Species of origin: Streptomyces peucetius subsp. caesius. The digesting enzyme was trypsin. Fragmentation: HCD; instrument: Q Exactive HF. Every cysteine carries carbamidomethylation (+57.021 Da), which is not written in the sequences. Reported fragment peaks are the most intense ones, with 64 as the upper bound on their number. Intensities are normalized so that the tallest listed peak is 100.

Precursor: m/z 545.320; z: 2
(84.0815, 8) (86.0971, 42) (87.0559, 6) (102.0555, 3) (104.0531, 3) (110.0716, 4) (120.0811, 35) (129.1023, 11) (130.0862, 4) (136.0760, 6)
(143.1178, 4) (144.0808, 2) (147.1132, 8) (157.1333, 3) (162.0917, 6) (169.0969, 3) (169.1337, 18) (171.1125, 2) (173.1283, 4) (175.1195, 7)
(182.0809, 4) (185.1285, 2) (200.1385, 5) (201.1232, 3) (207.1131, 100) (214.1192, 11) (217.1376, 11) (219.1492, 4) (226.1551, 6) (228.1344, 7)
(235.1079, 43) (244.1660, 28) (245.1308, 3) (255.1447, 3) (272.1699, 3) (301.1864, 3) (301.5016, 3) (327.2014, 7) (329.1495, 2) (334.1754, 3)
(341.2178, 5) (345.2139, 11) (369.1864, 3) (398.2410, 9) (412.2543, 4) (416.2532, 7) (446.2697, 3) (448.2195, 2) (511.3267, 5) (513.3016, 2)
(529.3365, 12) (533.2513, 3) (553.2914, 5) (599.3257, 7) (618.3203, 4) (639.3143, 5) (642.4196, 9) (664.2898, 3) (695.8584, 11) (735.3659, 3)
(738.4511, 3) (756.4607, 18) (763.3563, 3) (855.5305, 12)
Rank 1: SFVNIIATPK (prob. 99%)
Elemental formula: C51H84N12O14 | Theoretical neutral mass: 1088.6230 Da | Explained intensity: 74% | Cleavages seen: 8 of 9 | Protein: DNA topoisomerase (ATP-hydrolyzing) (OGH68_27810, A0ABY6IFD4)
Peak assignments: 147.1132 y1+, 244.1660 y2+, 345.2139 y3+, 416.2532 y4+, 529.3365 y5+, 642.4196 y6+, 756.4607 y7+, 855.5305 y8+, 235.1079 b2+, 334.1754 b3+, 448.2195 b4+, 129.1023 y1-H2O+, 130.0862 y1-NH3+, 226.1551 y2-H2O+, 327.2014 y3-H2O+, 398.2410 y4-H2O+, 511.3267 y5-H2O+, 738.4511 y7-H2O+, 207.1131 a2+, 157.1333 internal-IA-CO, 185.1285 internal-IA, 200.1385 internal-NI-CO, 214.1192 internal-VN, 228.1344 internal-NI, 341.2178 internal-NII, 412.2543 internal-NIIA, 84.0815 imm(K-NH3), 86.0971 imm(L/I), 87.0559 imm(N), 120.0811 imm(F)